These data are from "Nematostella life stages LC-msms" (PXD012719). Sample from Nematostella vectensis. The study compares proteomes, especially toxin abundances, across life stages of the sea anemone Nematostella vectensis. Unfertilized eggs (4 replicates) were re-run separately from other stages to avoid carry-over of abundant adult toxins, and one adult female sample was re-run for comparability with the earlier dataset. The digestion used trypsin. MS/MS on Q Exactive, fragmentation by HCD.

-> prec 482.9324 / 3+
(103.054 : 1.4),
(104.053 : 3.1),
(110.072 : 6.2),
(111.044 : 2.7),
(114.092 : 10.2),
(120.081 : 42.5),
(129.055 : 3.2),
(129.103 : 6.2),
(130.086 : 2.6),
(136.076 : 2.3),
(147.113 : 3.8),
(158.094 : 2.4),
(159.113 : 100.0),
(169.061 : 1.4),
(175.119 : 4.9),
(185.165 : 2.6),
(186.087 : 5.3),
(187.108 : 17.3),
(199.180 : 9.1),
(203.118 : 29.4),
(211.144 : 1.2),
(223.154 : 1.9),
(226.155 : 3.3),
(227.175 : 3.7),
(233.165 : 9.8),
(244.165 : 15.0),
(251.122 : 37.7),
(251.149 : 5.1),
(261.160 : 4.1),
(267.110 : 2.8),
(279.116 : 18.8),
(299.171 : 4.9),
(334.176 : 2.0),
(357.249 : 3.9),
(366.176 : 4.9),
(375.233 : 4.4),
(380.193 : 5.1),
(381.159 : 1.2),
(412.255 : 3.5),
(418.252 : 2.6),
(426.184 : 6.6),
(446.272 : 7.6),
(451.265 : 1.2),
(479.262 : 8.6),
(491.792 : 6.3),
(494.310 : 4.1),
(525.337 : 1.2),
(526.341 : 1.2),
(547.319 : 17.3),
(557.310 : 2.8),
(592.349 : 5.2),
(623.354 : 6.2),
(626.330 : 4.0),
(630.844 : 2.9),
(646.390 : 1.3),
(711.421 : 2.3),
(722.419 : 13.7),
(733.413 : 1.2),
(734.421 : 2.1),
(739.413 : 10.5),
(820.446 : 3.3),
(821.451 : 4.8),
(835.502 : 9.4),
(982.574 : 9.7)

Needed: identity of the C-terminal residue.
K (lysine).

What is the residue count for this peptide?
12 residues in total.

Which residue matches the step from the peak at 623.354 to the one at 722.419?
The residue mass of valine (V) is 99.068, which matches the gap of 99.065.

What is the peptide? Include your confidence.
SVFMFLVEHLPK - high, 99%

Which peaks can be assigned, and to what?
159.113 a2+, 120.081 immonium F, 251.122 int FM-CO, 279.116 int FM, 187.108 b2+, 244.165 y2+, 722.419 y6+, 233.165 int FL-CO, 982.574 y8+, 835.502 y7+, 479.262 int LVEH, 426.184 int FMF, 491.792 y8++, 129.103 y1-H2O+, 110.072 immonium H, 623.354 y5+, 380.193 int EHL, 251.149 int HL, 366.176 int VEH, 261.160 int FL, 494.310 y4+, 357.249 y3+, 147.113 y1+, 226.155 y2-H2O+, 104.053 immonium M, 630.844 y10++, 267.110 int EH, 557.310 y9++, 418.252 y7++, 130.086 y1-NH3+, 334.176 b3+, 223.154 int HL-CO, 211.144 int LP